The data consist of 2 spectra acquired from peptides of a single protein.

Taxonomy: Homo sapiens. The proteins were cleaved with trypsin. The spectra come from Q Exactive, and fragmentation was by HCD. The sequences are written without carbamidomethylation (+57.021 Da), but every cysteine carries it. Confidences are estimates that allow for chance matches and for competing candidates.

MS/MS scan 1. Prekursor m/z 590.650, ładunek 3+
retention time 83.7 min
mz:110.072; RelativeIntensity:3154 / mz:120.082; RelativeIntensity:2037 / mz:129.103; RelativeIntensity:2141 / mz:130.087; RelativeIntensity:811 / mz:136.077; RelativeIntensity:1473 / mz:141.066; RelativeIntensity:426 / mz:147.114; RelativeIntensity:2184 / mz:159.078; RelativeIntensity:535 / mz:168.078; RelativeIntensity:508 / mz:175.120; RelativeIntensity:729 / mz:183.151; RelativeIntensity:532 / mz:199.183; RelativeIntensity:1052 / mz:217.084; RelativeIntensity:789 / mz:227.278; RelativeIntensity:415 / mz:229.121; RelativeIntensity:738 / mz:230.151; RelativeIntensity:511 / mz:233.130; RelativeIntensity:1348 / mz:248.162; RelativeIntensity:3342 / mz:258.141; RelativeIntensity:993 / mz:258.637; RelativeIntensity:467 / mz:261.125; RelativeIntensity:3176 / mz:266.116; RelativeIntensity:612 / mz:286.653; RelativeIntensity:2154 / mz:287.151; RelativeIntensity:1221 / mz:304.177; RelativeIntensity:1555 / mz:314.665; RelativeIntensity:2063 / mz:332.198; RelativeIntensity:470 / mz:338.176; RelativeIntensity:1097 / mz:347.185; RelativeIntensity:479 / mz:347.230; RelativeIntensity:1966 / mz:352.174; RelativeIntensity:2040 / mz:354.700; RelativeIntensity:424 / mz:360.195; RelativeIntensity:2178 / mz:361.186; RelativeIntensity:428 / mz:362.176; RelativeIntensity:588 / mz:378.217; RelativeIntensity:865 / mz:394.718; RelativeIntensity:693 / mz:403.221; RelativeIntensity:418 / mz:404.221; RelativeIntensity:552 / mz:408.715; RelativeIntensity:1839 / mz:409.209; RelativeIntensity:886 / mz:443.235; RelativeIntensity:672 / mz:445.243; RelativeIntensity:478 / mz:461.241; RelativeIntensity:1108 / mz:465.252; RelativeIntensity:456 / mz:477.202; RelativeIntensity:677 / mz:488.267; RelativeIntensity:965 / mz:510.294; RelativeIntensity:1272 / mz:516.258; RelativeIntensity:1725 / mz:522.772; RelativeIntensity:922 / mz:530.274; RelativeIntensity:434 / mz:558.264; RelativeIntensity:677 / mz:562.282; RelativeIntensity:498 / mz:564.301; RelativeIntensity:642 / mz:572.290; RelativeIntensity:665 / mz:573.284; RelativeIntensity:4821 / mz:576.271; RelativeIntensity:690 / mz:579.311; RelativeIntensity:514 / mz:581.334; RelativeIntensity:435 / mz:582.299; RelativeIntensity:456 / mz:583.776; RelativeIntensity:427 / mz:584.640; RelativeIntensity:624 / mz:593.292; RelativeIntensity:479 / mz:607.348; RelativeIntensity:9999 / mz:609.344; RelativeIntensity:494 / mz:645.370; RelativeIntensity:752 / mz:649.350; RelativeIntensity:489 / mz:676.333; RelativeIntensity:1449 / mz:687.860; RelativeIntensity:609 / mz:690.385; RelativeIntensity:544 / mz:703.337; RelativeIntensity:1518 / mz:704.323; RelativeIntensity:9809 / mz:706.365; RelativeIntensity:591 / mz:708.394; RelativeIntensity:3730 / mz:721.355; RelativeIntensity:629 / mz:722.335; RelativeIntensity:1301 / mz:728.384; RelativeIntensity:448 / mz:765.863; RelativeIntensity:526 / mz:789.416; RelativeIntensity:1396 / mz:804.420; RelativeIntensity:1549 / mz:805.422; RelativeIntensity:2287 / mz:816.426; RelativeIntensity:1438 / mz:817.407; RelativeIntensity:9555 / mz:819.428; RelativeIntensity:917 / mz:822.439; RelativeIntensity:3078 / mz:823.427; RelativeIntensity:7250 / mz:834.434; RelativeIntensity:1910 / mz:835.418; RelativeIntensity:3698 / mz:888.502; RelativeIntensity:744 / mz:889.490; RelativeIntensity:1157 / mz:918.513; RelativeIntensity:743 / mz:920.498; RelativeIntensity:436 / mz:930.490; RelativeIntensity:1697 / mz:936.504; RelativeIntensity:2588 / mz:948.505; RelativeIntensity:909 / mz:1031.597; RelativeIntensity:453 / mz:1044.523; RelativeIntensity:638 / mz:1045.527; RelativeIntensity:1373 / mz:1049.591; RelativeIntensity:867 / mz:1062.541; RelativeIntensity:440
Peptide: QGPLHGMLIN(deam)TPYVTK
Est. probability: 0.90
Explained peaks:
y5 607.348
b7-NH3 704.323
b8-NH3 817.407
y7 823.427
b6-NH3 573.284
y6 708.394
y2 248.162
int PY 261.125
H immonium 110.072
y8 936.504
y7-H2O 805.422
y1 147.114
int PYV 360.195
b6-H2O++ 286.653
y1-H2O 129.103
b7-H2O++ 352.174
y3 347.230
b8 834.434
b8-H2O++ 408.715
b5-NH3 516.258
b9-NH3 930.490
y5++ 304.177
b7-H2O 703.337
Y immonium 136.077
b8-H2O 816.426
b10-NH3 1045.527
int PY-CO 233.130
y4 510.294
int TPYV 461.241
b5-H2O++ 258.141
b10-H2O++ 522.772
b8-NH3++ 409.209
y9 1049.591
b4-H2O 378.217
y1-NH3 130.087
int N(deam)T 217.084
int IN(deam) 229.121
int N(deam)TPY 477.202
b6-H2O 572.290
b10-H2O 1044.523
b7 721.355
p-H2O+++ 584.640
b3-NH3 266.116
y12++ 687.860
y6-H2O 690.385
y2-H2O 230.151
b2-H2O 168.078
int PLHGML 649.350
b5-NH3++ 258.637
b11++ 582.299
b9-H2O++ 465.252
b10 1062.541
y6++ 354.700

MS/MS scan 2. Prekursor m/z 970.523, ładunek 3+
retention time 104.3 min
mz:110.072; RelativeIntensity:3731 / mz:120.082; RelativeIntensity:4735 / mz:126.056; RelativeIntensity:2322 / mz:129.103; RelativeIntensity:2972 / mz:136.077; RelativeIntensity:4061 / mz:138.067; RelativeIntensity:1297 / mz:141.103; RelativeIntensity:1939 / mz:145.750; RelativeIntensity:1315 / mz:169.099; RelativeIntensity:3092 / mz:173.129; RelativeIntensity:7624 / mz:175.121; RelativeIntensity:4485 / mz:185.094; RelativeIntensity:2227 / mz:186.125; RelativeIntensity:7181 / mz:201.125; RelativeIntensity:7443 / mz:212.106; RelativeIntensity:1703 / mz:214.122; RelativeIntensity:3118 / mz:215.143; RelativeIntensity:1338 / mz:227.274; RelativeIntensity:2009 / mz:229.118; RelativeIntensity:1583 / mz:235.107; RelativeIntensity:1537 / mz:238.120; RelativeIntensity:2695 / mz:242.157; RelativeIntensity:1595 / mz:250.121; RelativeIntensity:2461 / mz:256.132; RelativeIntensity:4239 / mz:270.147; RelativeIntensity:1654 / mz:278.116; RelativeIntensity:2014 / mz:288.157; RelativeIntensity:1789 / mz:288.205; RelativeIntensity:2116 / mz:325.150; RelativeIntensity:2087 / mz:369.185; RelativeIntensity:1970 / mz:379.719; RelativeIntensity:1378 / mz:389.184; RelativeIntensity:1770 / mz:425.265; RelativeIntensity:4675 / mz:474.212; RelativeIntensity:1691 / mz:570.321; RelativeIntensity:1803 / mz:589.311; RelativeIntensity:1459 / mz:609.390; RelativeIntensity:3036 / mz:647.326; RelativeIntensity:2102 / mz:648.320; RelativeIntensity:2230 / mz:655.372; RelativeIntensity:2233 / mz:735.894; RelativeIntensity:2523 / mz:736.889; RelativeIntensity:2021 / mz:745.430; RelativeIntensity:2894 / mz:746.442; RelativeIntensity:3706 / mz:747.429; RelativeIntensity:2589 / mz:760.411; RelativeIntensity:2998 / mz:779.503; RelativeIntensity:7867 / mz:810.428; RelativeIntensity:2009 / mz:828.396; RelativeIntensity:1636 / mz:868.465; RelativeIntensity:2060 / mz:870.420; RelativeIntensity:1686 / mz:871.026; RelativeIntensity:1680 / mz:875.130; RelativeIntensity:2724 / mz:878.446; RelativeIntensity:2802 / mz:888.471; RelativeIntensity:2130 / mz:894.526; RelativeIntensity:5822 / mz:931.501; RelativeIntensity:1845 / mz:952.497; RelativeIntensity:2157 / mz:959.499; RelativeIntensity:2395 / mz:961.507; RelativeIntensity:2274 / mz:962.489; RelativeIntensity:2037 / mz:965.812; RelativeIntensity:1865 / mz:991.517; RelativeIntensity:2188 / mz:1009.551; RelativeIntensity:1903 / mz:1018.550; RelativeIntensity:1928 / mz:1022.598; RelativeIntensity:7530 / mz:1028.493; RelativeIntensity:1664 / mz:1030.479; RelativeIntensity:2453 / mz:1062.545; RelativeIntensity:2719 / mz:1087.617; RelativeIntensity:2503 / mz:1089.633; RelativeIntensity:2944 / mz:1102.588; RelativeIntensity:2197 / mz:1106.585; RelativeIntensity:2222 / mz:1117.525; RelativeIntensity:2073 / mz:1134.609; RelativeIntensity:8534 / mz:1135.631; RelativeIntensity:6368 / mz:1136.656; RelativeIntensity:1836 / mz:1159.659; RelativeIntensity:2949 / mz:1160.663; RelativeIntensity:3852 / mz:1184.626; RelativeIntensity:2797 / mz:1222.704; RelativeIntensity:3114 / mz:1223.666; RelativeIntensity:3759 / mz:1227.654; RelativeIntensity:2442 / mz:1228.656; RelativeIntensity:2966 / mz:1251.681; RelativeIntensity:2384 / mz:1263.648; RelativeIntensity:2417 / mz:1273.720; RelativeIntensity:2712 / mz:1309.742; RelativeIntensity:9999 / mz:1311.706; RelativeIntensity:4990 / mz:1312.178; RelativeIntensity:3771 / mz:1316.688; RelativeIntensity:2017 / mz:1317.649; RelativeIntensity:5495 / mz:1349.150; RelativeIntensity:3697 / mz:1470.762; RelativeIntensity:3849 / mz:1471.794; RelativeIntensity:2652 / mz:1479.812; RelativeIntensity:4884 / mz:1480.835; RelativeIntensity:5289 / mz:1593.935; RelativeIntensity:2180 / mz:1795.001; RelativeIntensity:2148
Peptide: SLSPASVGSDTLSDLGISSLQDGLALHIR
Est. probability: 0.99
Explained peaks:
y12 1309.742
y22++ 1134.609
y7 779.503
a2 173.129
y9 1022.598
b2 201.125
y8 894.526
b14 1317.649
y26++ 1311.706
y14 1479.812
y3 425.265
y1 175.121
int SPA 256.132
H immonium 110.072
y11 1222.704
y5 609.390
int SPA-H2O 238.120
y24++ 1227.654
y12++ 655.372
y17 1795.001
y2 288.205
b3 288.157
b3-H2O 270.147

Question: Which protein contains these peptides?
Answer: Acetyl-CoA carboxylase 1 (ACACA, Q13085).